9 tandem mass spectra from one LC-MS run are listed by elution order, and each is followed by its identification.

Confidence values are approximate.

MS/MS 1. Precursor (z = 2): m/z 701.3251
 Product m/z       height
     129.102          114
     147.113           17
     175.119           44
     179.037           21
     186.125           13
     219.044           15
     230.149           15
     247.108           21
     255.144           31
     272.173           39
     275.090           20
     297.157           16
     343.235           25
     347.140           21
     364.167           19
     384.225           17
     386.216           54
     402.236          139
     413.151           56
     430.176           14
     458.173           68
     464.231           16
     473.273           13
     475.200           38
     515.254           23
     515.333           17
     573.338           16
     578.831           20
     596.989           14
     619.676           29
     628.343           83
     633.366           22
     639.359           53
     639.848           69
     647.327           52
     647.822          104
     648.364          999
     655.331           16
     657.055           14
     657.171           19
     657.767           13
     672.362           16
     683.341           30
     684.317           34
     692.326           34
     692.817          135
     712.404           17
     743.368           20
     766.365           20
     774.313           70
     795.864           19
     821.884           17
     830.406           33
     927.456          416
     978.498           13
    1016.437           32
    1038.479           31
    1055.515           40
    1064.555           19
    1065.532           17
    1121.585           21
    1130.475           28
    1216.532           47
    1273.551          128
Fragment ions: y1 (175.12), y2 (272.17), y3 (386.22), y4 (515.25), y5 (628.34), y6 (743.37), y7 (830.41), y8 (927.46), y8++ (464.23), y9 (1055.52), y10 (1216.53), y11 (1273.55), b2 (186.13), b3 (347.14), b4 (475.20), b7 (774.31), b9 (1016.44), b10 (1130.48), y2-NH3 (255.14), y9-NH3 (1038.48), b4-NH3 (458.17), precursor-H2O++ (692.33), precursor-NH3++ (692.82)
Best hit: KGC[+58.0055]QPSDIENPR
Confidence: 0.90
Lower-ranked matches: none found

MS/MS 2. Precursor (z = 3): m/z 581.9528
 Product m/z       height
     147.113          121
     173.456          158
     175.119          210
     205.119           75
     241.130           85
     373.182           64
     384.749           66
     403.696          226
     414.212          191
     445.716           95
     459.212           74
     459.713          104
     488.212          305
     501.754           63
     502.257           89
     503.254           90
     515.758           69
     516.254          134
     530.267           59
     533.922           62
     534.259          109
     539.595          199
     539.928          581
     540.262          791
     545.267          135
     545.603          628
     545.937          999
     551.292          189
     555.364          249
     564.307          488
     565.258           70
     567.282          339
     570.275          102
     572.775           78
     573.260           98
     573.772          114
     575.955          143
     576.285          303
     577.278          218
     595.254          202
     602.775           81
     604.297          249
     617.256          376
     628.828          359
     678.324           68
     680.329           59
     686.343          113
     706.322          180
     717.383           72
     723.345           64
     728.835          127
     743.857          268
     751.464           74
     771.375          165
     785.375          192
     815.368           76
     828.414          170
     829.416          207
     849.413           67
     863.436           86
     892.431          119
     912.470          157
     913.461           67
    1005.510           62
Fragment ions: y1 (175.12), y5 (555.36), y7++ (384.75), y10++ (564.31), y11++ (628.83), y12++ (686.34), y13++ (743.86), b3 (373.18), b4 (488.21), b5 (617.26), b10++ (595.25), b13++ (728.84), b14++ (785.38), y7-NH3 (751.46), y8-NH3 (912.47), b2-NH3 (241.13), precursor-H2O+++ (575.96), precursor-NH3+++ (576.29), y8-NH3 iso1 (913.46)
Best hit: TRDDEPTC[+58.0055]GRPLGIR
Confidence: 0.90
Lower-ranked matches: none found

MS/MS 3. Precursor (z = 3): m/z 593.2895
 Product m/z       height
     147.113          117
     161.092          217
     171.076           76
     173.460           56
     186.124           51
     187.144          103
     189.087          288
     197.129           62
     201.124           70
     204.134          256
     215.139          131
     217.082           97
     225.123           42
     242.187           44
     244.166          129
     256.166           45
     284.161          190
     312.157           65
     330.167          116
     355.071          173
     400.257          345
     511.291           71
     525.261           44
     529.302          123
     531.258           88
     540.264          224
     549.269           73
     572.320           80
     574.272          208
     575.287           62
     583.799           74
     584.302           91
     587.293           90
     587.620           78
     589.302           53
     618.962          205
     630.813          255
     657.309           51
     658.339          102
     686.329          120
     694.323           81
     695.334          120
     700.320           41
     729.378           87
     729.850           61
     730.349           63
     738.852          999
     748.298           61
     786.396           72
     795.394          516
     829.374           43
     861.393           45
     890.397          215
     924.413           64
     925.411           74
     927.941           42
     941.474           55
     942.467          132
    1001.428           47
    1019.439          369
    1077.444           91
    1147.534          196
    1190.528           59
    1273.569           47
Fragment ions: y1 (147.11), y2 (204.13), y4 (400.26), y5 (529.30), y6 (658.34), y7 (729.38), y8 (890.40), y9 (1019.44), y10 (1147.53), y10++ (574.27), y11++ (630.81), y12++ (695.33), y13++ (738.85), y14++ (795.39), b2 (189.09), y2-H2O (186.12), y5-H2O (511.29), y9-H2O (1001.43), y12-H2O++ (686.33), y13-H2O++ (729.85), y14-H2O++ (786.40), b2-H2O (171.08), b3-H2O (284.16), a2 (161.09), precursor-H2O+++ (587.29), precursor-NH3+++ (587.62), int(TI-CO) (187.14), int(PV) (197.13), int(IS) (201.12), int(TI) (215.14), int(SE) (217.08), int(IK) (242.19), int(ISE-H2O) (312.16), int(ISE) (330.17), y13-H2O++ iso1 (730.35)
Best hit: STISEIKEC[+58.0055]AEEPVGK
Confidence: 0.90
Lower-ranked matches: none found

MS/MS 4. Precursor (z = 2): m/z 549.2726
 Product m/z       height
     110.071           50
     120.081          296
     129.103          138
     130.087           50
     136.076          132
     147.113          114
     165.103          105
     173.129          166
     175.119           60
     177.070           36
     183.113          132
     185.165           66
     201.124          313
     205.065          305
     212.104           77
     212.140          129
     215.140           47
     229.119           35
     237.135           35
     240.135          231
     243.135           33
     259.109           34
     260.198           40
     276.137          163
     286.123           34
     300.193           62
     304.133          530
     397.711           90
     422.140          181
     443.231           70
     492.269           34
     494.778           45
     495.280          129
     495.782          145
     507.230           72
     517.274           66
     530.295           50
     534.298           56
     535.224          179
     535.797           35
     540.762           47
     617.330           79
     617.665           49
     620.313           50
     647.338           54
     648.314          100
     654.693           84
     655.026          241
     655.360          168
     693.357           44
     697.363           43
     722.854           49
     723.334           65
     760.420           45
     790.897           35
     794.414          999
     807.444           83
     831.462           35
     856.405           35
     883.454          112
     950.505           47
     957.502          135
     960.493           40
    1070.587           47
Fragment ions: y1 (147.11), y2 (260.20), y4 (534.30), y5 (697.36), y6 (794.41), y6++ (397.71), y8 (950.51), b2 (205.07), b3 (304.13), y1-H2O (129.10), y1-NH3 (130.09), y4-NH3 (517.27), b3-CH4SO (240.14), b3-H2O (286.12), a2 (177.07), a3 (276.14), precursor-NH3++ (540.76), int(PYC[+58.0055]) (422.14), int(PYC[+58.0055]I) (535.22), int(PYC[+58.0055]II) (648.31), Imm-Y (136.08)
Best hit: M[+15.9949]GVPYC[+58.0055]IIK
Confidence: 0.90
Lower-ranked matches: none found

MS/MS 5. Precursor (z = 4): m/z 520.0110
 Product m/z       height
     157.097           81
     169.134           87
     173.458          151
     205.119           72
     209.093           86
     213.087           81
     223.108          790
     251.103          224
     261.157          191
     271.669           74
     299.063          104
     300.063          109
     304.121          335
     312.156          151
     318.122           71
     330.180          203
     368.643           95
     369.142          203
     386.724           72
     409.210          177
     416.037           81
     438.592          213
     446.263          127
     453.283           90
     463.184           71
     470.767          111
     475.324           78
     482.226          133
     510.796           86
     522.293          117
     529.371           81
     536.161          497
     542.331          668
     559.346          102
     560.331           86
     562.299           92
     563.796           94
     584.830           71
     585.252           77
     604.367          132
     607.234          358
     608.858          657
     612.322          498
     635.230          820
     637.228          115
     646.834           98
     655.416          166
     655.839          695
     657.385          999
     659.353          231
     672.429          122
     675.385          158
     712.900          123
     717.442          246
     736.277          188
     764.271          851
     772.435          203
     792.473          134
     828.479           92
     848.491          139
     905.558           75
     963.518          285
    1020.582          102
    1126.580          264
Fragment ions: y2 (261.16), y5 (542.33), y5++ (271.67), y6 (655.42), y7 (792.47), y8 (905.56), y8++ (453.28), y9 (1020.58), y9++ (510.80), y10++ (560.33), y11++ (608.86), y12++ (657.39), y12+++ (438.59), b2 (318.12), b4 (536.16), b5 (635.23), b6 (764.27), y13-H2O++ (712.90), a5 (607.23), a6 (736.28), int(GV) (157.10), int(PVD) (312.16), int(PPVD) (409.21), int(PPVDI) (522.29), int(PVDIH) (562.30), int(PPVDIH) (659.35), int(PVDIHL) (675.39)
Best hit: C[+58.0055]RC[+58.0055]GVEPPVDIHLPALNK
Confidence: 0.90
Lower-ranked matches: none found
Probably co-isolated: SYSPYDMLESIKK/3 at m/z 520.93, with b2 (251.10), y4 (475.32), y5 (604.37), y7 (848.49), y8 (963.52), y9 (1126.58)

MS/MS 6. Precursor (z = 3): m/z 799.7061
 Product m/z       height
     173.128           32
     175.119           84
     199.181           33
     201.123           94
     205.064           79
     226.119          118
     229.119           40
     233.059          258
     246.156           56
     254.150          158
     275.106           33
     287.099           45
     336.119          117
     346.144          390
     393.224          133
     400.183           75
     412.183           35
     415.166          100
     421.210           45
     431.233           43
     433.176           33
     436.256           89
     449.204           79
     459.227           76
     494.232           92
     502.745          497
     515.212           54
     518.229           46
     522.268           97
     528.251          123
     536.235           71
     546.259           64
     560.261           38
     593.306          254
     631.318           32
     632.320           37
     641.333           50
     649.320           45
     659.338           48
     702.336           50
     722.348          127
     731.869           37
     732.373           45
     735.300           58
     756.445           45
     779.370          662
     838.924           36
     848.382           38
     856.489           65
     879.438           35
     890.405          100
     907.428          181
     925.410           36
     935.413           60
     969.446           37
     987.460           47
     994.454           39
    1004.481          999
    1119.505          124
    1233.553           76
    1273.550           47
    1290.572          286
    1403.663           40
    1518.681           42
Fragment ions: y1 (175.12), y2 (246.16), y3 (393.22), y4 (522.27), y5 (593.31), y6 (722.35), y7 (779.37), y8 (907.43), y9 (1004.48), y9++ (502.75), y10 (1119.51), y10++ (560.26), y11 (1233.55), y12 (1290.57), y13 (1403.66), y13++ (702.34), y14 (1518.68), b2 (233.06), b3 (346.14), b4 (459.23), b5 (546.26), b6 (659.34), b8 (879.44), b9 (994.45), y8-NH3 (890.41), y9-NH3 (987.46), y9-NH3++ (494.23), y12-NH3 (1273.55), b5-H2O (528.25), b6-H2O (641.33), a2 (205.06), a4 (431.23), int(IS-CO) (173.13), int(IS) (201.12), int(PQ) (226.12), int(DI) (229.12), int(C[+58.0055]L) (275.11), int(GND) (287.10), int(GYD) (336.12), int(DIGN) (400.18), int(PQGE) (412.18), int(SLGY) (421.21), int(LGYD) (449.20)
Best hit: AC[+58.0055]LISLGYDIGNDPQGEAEFAR
Confidence: 0.90
Lower-ranked matches: none found

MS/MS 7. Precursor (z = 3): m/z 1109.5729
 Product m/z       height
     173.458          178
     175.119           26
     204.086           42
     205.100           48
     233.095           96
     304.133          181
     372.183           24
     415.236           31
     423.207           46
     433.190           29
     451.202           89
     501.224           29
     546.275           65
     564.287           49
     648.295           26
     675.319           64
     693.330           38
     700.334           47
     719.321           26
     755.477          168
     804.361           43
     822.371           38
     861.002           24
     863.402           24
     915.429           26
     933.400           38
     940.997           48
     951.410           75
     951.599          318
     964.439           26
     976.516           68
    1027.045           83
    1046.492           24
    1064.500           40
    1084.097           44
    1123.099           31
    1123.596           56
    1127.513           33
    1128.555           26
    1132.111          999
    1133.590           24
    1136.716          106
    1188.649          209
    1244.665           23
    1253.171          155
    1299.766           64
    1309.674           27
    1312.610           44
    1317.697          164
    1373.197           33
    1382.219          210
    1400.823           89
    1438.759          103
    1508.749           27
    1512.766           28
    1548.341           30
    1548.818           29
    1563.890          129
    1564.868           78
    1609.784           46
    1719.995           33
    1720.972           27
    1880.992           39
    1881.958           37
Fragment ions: y1 (175.12), y7 (755.48), y9 (951.60), y11 (1136.72), y12 (1299.77), y13 (1400.82), y14 (1563.89), y16 (1720.00), y17 (1880.99), y17++ (941.00), y18++ (976.52), y19++ (1027.05), y21++ (1132.11), y22++ (1188.65), y23++ (1253.17), y24++ (1317.70), y25++ (1382.22), y26++ (1438.76), b2 (233.10), b3 (304.13), b4 (451.20), b5 (564.29), b6 (693.33), b7 (822.37), b8 (951.41), b9 (1064.50), y21-H2O++ (1123.10), y21-NH3++ (1123.60), y23-NH3++ (1244.67), y25-H2O++ (1373.20), b4-H2O (433.19), b5-H2O (546.28), b6-H2O (675.32), b7-H2O (804.36), b8-H2O (933.40), b9-H2O (1046.49), a2 (205.10), a4 (423.21), int(LEEE) (501.22), y14 iso1 (1564.87), y16 iso1 (1720.97)
Best hit: TMAFLEEELPITAC[+58.0055]GVYTYGKPVPGLVTLR
Confidence: 0.90
Lower-ranked matches: none found

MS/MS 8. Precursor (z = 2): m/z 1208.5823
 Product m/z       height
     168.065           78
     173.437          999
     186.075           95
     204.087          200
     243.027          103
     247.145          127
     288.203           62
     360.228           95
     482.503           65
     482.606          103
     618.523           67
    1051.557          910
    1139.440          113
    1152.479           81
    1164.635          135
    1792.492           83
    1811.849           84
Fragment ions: y2 (288.20), y8 (1051.56), y9 (1164.64), b2 (247.15), b3 (360.23), b9 (1139.44)
Best hit: VFIMDNC[+58.0055]EELIPEYLNFIR
Confidence: 0.90
Lower-ranked matches: none found

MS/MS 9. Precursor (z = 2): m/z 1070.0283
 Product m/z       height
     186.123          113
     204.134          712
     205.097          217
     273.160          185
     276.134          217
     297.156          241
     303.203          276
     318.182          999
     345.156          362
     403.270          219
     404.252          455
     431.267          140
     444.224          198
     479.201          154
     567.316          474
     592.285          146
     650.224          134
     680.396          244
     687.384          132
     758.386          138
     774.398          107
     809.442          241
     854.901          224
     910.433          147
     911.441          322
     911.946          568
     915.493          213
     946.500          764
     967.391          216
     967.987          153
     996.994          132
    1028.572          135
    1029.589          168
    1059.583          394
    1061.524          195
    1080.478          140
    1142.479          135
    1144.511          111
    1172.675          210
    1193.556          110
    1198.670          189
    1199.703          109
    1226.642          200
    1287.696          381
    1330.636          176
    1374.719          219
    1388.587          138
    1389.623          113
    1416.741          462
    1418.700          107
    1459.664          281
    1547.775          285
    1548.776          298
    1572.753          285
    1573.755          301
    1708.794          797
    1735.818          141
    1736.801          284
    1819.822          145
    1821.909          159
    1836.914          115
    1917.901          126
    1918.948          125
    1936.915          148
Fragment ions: y2 (204.13), y3 (303.20), y4 (404.25), y5 (567.32), y6 (680.40), y7 (809.44), y8 (946.50), y9 (1059.58), y10 (1172.68), y11 (1287.70), y12 (1416.74), y13 (1547.78), y13++ (774.40), y14 (1708.79), y14++ (854.90), y15 (1821.91), y15++ (911.44), y16++ (967.99), b2 (205.10), b3 (318.18), b4 (431.27), b5 (592.29), b8 (967.39), b9 (1080.48), b10 (1193.56), b11 (1330.64), b12 (1459.66), b13 (1572.75), b14 (1735.82), b17++ (996.99), y2-H2O (186.12), b16-H2O (1917.90), a4 (403.27), precursor-NH3++ (1061.52), y15++ iso1 (911.95), y13 iso1 (1548.78), b13 iso1 (1573.76), b14 iso1 (1736.80)
Best hit: FGIIC[+58.0055]MEDLIHEIYTVGK
Confidence: 0.90
Lower-ranked matches: none found

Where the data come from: The biological material was derived from Mus musculus. Experimental condition: material: placental extracellular vesicles; time: embryonic day 10.5; extract: size exclusion chromatography EVs, gel band. The digesting enzyme was trypsin. What were the spectra measured on? Orbitrap Fusion.